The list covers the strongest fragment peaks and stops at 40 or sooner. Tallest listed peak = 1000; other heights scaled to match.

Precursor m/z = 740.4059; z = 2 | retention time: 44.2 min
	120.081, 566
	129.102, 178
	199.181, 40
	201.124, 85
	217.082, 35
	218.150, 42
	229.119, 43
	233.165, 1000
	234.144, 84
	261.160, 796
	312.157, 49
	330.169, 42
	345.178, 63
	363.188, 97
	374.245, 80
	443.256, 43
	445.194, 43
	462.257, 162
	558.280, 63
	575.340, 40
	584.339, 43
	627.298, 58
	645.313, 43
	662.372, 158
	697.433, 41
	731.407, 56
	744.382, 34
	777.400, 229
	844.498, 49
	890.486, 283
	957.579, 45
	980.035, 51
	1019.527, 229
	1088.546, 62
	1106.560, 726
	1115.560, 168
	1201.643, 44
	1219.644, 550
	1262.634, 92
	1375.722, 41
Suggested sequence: FLLSELDSIVESK (almost certain)
Chemical formula: C67H110N14O23
Calculated monoisotopic mass: 1478.7868 Da
Bond coverage: 10 of 12
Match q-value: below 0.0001
Taxon: Methanococcus maripaludis
Observed mass: 1478.797 Da
Order taken from the database: F1-L2, S12-K13
Fragment annotation: 120.081 -> F immonium | 129.102 -> y1-H2O | 201.124 -> internal LS | 217.082 -> internal SE | 229.119 -> internal LD | 233.165 -> a2 | 234.144 -> y2 | 261.160 -> b2 | 312.157 -> internal LSE-H2O | 330.169 -> internal LSE | 345.178 -> y3-H2O | 363.188 -> y3 | 374.245 -> b3 | 445.194 -> internal SELD | 462.257 -> y4 | 575.340 -> y5 | 662.372 -> y6 | 777.400 -> y7 | 890.486 -> y8 | 1019.527 -> y9 | 1088.546 -> y10-H2O | 1106.560 -> y10 | 1201.643 -> y11-H2O | 1219.644 -> y11

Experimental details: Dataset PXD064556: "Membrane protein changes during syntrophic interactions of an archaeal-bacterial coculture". Species in the dataset: Nitratidesulfovibrio vulgaris str. Hildenborough and Methanococcus maripaludis S2. Recorded for this sample: treatment: monoculture; material: whole cells; medium: CCMA medium, anaerobic, 37 °C; time: stationary phase. Digest: trypsin. Data were collected with HCD fragmentation on Orbitrap Exploris 480.